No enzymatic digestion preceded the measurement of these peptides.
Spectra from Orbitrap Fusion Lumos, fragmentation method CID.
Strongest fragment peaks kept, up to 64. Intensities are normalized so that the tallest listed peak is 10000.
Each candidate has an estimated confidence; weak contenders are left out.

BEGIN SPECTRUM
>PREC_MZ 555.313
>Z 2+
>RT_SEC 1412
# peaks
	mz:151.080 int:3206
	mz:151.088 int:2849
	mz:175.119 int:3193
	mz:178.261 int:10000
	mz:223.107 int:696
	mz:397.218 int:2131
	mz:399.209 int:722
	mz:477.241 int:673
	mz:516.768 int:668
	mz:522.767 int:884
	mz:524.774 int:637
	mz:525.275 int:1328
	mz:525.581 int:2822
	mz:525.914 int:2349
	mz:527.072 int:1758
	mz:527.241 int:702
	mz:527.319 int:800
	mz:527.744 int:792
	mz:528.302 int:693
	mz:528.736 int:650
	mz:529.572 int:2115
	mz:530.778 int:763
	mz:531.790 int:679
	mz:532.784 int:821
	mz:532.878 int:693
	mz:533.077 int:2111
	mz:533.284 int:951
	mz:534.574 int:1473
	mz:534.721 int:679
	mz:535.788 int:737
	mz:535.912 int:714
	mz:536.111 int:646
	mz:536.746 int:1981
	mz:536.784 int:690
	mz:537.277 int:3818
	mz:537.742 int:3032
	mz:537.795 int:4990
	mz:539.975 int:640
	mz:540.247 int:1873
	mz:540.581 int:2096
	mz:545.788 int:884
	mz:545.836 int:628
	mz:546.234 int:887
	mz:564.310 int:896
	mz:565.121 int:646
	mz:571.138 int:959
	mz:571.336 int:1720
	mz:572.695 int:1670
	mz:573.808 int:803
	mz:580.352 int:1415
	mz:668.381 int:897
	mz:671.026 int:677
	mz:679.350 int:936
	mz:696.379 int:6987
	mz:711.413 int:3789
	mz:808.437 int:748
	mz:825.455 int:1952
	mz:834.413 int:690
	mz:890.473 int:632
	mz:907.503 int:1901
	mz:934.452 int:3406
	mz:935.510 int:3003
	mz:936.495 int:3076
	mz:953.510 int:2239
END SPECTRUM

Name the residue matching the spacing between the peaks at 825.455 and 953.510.
The peaks are 128.055 apart, matching glutamine (Q) with residue mass 128.059.

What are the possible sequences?
RQNPSLPAAR
Match confidence: very high, 99%

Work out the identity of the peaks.
175.119: y1, 397.218: b7++, 399.209: b3, 668.381: a6, 679.350: b6-NH3, 696.379: b6, 711.413: y7, 808.437: y8-NH3, 825.455: y8, 907.503: a9, 935.510: b9, 936.495: y9-NH3, 953.510: y9

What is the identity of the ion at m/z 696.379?
The m/z 696.379 peak is b6, meaning the first 6 residues (RQNPSL), charge 1+.

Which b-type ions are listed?
b3, b6, b7 and b9.

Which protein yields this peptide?
PH domain leucine-rich repeat-containing protein phosphatase 1 (PHLPP1, O60346), residues 673 to 682.

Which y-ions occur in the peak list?
y1, y7, y8 and y9.